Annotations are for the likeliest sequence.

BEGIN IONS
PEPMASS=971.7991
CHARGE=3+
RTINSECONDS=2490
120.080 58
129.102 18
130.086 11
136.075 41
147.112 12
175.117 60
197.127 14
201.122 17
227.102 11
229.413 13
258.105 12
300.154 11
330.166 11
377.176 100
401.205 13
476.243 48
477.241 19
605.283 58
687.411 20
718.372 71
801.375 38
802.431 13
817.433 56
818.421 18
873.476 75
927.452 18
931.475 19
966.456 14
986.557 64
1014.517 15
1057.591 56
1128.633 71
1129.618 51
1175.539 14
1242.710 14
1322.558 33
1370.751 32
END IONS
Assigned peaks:
175.117 y1 +R
377.176 y3 +SD
476.243 y4 +V
605.283 y5 +E
718.372 y6 +L
817.433 y7 +V
1175.539 y10 +DNE
1322.558 y11 +M(ox)
330.166 b3 +ITD
477.241 b4 +F
931.475 b8
197.127 b2-H2O
801.375 b7-NH3
1014.517 b9-H2O
300.154 internal LGE
120.080 F immonium
Best match: ITDFLNNITLGELM(ox)M(ox)DNEVLEVSDR
Assignment confidence: 90%
Mods: oxidation on M14 and oxidation on M15
Calculated mass: 2912.3783 Da
Share of listed intensity explained: 51%
Backbone bonds with an ion: 11 of 24
Protein match: HTH-type transcriptional regulator IscR (iscR, Q9KTY3)
Position in protein: 117-141
Protein's organism: Vibrio cholerae
Stretches of unproven order: I1-D3, L5-I8, T9-M14, D16-E18, S23-D24

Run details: The sample was sourced from Vibrio cholerae O1 biovar El Tor str. N16961. Recorded for this sample: material: cell lysate immunoprecipitate; genotype: wild type with SPA-tagged vcdP over-expression plasmid; treatment: anti-FLAG pull-down; medium: LB; time: mid-log phase. The protease here was trypsin. MS instrument: Q Exactive Plus | fragmentation: HCD.